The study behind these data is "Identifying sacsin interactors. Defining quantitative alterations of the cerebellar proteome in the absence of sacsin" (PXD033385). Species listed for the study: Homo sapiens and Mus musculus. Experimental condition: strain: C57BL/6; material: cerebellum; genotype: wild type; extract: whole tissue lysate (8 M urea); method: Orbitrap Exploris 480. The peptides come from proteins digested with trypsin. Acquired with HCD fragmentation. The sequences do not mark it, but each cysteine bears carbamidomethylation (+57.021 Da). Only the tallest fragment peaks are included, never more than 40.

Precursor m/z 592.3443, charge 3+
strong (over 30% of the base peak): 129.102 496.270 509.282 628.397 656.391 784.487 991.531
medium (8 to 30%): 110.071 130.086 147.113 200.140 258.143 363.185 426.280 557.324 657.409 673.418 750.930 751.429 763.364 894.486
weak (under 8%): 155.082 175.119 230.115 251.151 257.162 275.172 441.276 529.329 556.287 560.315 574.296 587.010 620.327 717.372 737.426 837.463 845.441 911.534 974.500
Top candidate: RGLVMVKPGSIQPHQK
Match probability: 90%
PTMs: none
Chemical formula: C78H135N25O20S
Calculated monoisotopic mass: 1774.0036 Da
Mass error: +4.2 ppm
Matched intensity: 82%
Bonds covered: 9 of 15
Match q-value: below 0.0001
From protein: Elongation factor Tu, mitochondrial (Tufm, Q8BFR5)
Residues: 336-351
Taxon: Mus musculus
Order not fixed by the main ion series: R1-V4, S10-Q12, P13-H14
Fragment assignments: 147.113 (y1); 275.172 (y2); 509.282 (y4); 837.463 (y7); 894.486 (y8); 991.531 (y9); 496.270 (y9++); 560.315 (y10++); 426.280 (b4); 557.324 (b5); 656.391 (b6); 784.487 (b7); 441.276 (b8++); 750.930 (b14++); 129.102 (y1-H2O); 130.086 (y1-NH3); 257.162 (y2-H2O); 258.143 (y2-NH3); 974.500 (y9-NH3); 529.329 (a5); 628.397 (a6); 155.082 (int. PG); 110.071 (immonium H); 751.429 (b14++ 13C)